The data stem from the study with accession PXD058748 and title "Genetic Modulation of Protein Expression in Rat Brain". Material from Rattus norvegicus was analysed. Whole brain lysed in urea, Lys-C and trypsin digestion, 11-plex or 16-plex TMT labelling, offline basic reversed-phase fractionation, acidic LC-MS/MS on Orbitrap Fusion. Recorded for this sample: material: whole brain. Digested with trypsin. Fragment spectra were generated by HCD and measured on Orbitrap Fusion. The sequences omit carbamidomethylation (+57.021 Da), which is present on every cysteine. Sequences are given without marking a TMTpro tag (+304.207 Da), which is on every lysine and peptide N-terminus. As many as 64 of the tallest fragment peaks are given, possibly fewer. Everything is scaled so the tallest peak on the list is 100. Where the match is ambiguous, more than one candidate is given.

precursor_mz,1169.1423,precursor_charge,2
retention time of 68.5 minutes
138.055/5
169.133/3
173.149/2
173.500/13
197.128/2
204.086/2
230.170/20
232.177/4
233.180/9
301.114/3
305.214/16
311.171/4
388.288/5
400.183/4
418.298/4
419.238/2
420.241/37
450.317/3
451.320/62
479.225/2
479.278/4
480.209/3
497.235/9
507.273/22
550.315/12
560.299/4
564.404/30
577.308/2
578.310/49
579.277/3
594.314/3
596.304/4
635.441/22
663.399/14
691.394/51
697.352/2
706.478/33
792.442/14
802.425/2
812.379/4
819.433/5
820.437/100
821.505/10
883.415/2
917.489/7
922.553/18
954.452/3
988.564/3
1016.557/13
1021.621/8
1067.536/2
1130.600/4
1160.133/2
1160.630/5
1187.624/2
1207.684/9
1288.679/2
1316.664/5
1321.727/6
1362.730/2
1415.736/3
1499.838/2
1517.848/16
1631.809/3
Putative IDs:
#1 DSALEPVNGEVTDAALK (99%)
Formula: C89[13C]14H171N21[15N]4O35 | Monoisotopic mass: 2336.2721 Da | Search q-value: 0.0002 | From protein: Family with sequence similarity 169, member A (Fam169a, A0A8I6G2A6) | Location: 422-438 | Precursor neutral mass: 2336.270 Da | Residues whose order the peaks leave open: none
Fragment assignments:
451.320 y1
564.404 y2
635.441 y3
706.478 y4
821.505 y5
922.553 y6
1021.621 y7
1207.684 y9
1321.727 y10
1517.848 y12
420.241 b1
507.273 b2
578.310 b3
691.394 b4
820.437 b5
917.489 b6
1016.557 b7
1130.600 b8
1187.624 b9
1316.664 b10
1415.736 b11
1631.809 b13
1499.838 y12-H2O
560.299 b3-H2O
802.425 b5-H2O
479.278 a2
550.315 a3
663.399 a4
792.442 a5
988.564 a7
1160.133 parent-H2O++
1160.630 parent-NH3++
169.133 int. PV-CO
197.128 int. PV
301.114 int. NGE
311.171 int. PVN
400.183 int. VNGE
497.235 int. PVNGE
596.304 int. PVNGEV
305.214 intact tag